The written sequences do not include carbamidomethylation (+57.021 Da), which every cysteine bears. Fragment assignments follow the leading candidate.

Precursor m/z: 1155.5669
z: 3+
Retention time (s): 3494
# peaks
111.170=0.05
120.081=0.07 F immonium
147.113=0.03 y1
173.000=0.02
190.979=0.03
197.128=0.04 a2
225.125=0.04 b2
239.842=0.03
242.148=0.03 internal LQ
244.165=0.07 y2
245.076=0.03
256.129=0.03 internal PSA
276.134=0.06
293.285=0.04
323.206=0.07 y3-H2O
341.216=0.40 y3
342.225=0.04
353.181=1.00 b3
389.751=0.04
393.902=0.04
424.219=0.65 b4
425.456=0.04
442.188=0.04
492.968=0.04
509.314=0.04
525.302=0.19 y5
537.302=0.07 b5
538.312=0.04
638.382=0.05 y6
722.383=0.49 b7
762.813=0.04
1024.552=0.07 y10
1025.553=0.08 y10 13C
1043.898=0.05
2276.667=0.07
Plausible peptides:
1. [-17.0265]-QLQAINAMIDPDGTLEALNNMGFPSAMLPSPPK 0.90
PTMs: cyclisation to pyroglutamate on the N-terminus | Formula: C152H242N38O48S3 | Theoretical neutral mass: 3463.6826 Da | Mass error: -1.1 ppm | Order not fixed by the main ion series: Q1-L2, N6-A7, M8-F23, P24-M27, P29-S30

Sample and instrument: Taxon: Homo sapiens. Proteins were digested with trypsin. The fragments were produced by HCD.